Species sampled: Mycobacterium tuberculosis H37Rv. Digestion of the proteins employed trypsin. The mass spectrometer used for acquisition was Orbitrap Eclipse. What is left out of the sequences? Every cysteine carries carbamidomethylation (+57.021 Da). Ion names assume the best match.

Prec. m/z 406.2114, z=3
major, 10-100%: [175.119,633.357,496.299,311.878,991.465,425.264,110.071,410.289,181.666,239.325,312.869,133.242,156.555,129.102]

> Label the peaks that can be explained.
175.12	y1 +R
425.26	y3 +HI
496.30	y4 +A
633.36	y5 +H
991.47	y8 +NED
110.07	H immonium

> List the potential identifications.
KPNEDHAHIR (0.99)